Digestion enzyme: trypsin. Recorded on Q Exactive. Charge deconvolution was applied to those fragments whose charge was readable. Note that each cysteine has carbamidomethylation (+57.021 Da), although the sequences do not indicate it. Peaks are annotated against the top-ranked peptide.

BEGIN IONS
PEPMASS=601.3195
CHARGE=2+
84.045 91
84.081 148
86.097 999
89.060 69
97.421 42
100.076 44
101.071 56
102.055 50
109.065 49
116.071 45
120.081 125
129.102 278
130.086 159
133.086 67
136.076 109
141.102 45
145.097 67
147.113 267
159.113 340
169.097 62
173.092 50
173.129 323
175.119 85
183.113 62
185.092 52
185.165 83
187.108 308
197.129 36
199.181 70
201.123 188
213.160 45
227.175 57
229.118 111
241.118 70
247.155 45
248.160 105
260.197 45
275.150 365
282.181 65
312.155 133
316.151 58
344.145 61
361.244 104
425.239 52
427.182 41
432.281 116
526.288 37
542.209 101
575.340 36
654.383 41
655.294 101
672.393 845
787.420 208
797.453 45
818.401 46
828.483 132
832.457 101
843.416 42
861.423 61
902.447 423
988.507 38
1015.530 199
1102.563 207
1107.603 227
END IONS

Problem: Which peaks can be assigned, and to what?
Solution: L/I immonium 86.097 | y6 672.393 | y8 902.447 | a2 159.113 | internal SL-CO 173.129 | b2 187.108 | y1-H2O 129.102 | y1 147.113 | y7 787.420 | y10 1102.563 | y9 1015.530 | internal SL 201.123 | y1-NH3 130.086 | K-NH3 immonium 84.081 | internal PE[Methyl]A 312.155 | y4 432.281 | internal LD 229.118 | y2 248.160 | y3 361.244 | internal PE[Methyl] 241.118 | b3-H2O 282.181 | internal SL-H2O 183.113 | b2-H2O 169.097 | internal LDD 344.145 | internal SLD 316.151 | internal PE[Methyl]AL 425.239 | y6-H2O 654.383 | internal DPE[Methyl]A 427.182 | internal PE[Methyl]ALT 526.288 | y5 575.340

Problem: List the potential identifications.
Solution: VSLDDPE[Methyl]ALTK, probability 0.90